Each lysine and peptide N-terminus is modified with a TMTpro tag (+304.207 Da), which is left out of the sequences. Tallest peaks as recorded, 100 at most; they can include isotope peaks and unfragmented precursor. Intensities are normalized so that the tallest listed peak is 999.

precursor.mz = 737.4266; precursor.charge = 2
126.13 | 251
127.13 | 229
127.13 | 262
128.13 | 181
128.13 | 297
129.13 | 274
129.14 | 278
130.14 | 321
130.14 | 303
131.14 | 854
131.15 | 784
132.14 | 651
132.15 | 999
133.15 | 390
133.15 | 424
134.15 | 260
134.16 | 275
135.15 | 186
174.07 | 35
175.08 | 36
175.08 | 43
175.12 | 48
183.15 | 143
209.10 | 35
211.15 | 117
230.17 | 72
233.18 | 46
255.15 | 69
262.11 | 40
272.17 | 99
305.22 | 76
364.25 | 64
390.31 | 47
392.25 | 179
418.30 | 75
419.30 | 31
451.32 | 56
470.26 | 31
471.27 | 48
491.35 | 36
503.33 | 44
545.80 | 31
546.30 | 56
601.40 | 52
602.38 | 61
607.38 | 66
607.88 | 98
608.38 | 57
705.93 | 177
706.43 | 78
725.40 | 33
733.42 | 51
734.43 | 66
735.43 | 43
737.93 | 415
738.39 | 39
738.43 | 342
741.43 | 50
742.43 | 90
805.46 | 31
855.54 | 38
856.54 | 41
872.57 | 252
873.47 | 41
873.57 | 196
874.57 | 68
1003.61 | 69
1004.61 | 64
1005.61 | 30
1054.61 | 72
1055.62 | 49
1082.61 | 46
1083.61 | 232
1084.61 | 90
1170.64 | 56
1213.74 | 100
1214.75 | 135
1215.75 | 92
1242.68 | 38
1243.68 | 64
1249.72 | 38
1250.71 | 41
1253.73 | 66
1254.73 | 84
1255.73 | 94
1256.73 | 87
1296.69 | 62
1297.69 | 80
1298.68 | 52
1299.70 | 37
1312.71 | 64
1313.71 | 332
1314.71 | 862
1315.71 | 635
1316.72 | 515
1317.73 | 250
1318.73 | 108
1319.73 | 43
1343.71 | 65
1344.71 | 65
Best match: LMGQAM(ox)AK (prob. 90%)
Mods: oxidation on M6; Molecular formula: C51[13C]14H114N12[15N]4O17S2; Precursor mass error: +3.1 ppm; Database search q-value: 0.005; Order not shown by the fragments: M2-Q4, M6-A7
Assignments:
mz,ion
132.15,tag reporter
131.14,tag reporter
131.15,tag reporter
132.14,tag reporter
133.15,tag reporter
133.15,tag reporter
130.14,tag reporter
130.14,tag reporter
128.13,tag reporter
129.14,tag reporter
134.16,tag reporter
129.13,tag reporter
127.13,tag reporter
134.15,tag reporter
126.13,tag reporter
127.13,tag reporter
135.15,tag reporter
128.13,tag reporter
706.43,a4
305.22,tag ion
418.30,b1
734.43,b4
451.32,y1
390.31,a1
735.43,b4 M+1
805.46,b5
419.30,b1 M+1

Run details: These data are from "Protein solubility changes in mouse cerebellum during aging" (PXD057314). Species of origin: Mus musculus. Recorded for this sample: run type: fraction series; material: cerebellum; fraction: 30. Protease used: trypsin. Instrument: Orbitrap Exploris 480; fragmentation: HCD.